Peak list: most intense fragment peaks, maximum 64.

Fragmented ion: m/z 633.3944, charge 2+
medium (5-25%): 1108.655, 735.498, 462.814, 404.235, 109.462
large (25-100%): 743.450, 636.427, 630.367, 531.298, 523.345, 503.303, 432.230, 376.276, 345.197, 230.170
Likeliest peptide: (tmt)-DSVVLFK(tmt)
ID confidence: 99%
Calculated mass: 1264.7797 Da
Precursor mass error: -4.3 ppm
Matched intensity: 94%
Bonds covered: 6 of 6
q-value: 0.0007
Protein match: Protein disulfide-isomerase (p4hb, A0A0R4IPV5)
Protein positions: 199-205
Observed mass: 1264.774 Da
Annotation: 230.170 = intact tag | 345.197 = b1 | 376.276 = y1 | 404.235 = a2 | 432.230 = b2 | 503.303 = a3 | 523.345 = y2 | 531.298 = b3 | 630.367 = b4 | 636.427 = y3 | 735.498 = y4 | 743.450 = b5

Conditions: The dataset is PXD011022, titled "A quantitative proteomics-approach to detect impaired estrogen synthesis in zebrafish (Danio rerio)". Sample origin: Danio rerio. Tissue homogenized in urea/thiourea/CHAPS/TEAB; TCEP reduction, iodoacetamide alkylation, overnight trypsin digestion; TMT-6plex labelling and pooling; nanoLC gradient 5–95% acetonitrile, data-dependent acquisition on Q Exactive. Experimental condition: material: testis; time: 21 days exposure. Proteins were proteolysed with trypsin. The peptides were measured on Q Exactive.